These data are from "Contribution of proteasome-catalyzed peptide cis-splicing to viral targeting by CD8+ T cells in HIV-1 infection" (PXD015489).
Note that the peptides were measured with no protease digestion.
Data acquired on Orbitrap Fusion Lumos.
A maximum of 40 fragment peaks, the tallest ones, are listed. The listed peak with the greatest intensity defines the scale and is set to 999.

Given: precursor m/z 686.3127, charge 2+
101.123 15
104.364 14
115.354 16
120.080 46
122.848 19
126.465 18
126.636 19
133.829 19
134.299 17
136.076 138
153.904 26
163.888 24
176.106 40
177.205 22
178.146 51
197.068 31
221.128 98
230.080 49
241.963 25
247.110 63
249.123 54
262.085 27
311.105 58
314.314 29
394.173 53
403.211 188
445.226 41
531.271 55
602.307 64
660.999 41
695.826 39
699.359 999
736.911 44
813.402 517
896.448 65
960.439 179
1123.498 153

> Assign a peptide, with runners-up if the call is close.
FTYM[Oxidation]NPAQRPM [very high, 99%]

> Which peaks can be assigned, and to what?
699.359 = y6; 813.402 = y7; 403.211 = y3; 960.439 = y8; 1123.498 = y9; 136.076 = imm. Y; 221.128 = a2; 602.307 = y5; 247.110 = y2; 311.105 = internal YM[Oxidation]; 531.271 = y4; 249.123 = b2; 394.173 = b3-H2O; 120.080 = imm. F; 262.085 = internal M[Oxidation]N

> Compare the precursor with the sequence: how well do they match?
The computed m/z is 686.3128; the error is therefore -0.2 ppm.